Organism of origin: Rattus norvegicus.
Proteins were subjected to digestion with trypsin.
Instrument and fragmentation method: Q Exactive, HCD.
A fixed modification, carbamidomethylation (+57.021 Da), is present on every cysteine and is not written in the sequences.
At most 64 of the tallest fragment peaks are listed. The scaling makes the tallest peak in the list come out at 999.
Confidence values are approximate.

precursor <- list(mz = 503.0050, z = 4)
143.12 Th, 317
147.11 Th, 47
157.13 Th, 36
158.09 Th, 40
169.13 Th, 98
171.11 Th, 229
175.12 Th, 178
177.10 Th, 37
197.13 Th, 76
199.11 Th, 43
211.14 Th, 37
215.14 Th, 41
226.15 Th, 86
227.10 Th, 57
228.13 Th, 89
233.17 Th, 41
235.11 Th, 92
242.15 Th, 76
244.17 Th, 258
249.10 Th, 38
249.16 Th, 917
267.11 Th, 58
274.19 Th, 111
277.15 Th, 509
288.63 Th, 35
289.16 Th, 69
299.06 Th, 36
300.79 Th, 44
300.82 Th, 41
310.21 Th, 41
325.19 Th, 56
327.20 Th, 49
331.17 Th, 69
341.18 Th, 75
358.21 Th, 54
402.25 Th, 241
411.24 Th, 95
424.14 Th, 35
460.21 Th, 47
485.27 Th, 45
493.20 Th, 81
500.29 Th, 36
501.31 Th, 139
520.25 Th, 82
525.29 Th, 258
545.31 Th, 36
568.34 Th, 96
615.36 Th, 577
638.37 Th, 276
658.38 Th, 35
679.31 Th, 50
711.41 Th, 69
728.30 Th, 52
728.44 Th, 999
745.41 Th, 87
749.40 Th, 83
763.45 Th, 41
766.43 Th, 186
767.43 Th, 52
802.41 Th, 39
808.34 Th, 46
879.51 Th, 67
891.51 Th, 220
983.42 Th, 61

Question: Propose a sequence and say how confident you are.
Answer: M(ox)GLEHIDNGFLQLNHVR - 0.99

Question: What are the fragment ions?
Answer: y5 at 638.37; y4 at 525.29; y6 at 766.43; y1 at 175.12; y2 at 274.19; y3 at 411.24; y6-NH3 at 749.40; b5-CH4SO at 520.25; y7 at 879.51; b9 at 983.42; y1-NH3 at 158.09
Likely also present: LYLNVLNR/2 at m/z 502.80, with b2 at 277.15; y2 at 289.16; y3 at 402.25; y4 at 501.31; y5 at 615.36; y6 at 728.44; y7 at 891.51